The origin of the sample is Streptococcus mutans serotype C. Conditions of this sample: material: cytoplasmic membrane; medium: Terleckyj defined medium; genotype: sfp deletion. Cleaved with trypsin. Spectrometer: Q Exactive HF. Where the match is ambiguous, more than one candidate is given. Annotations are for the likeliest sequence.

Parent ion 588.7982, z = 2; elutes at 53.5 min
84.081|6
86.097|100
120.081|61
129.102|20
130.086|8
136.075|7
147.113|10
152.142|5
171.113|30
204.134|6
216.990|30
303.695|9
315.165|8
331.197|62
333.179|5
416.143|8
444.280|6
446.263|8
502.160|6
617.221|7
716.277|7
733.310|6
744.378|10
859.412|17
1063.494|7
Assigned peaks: 147.113 [y(1)], 331.197 [y(3)], 444.280 [y(4)], 744.378 [y(7)], 859.412 [y(8)], 1063.494 [y(10)], 171.113 [b(2)], 733.310 [b(7)], 129.102 [y(1)-H2O], 130.086 [y(1)-NH3], 716.277 [b(7)-NH3], 416.143 [DDAN internal], 84.081 [imm(K-NH3)], 86.097 [imm(L/I)], 120.081 [imm(F)]
What it could be:
1. IGFDDANIPSK - 99%
Modified residues: none | Formula: C52H81N13O18 | Theoretical neutral mass: 1175.5823 Da | Matched intensity: 80% | Backbone bonds with an ion: 7 of 10 | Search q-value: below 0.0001 | Protein: FAD:protein FMN transferase (IGS65_002805, A0AAX1K3V2) | Location: 99-109 | Protein's organism: Streptococcus mutans | Observed mass: 1175.582 Da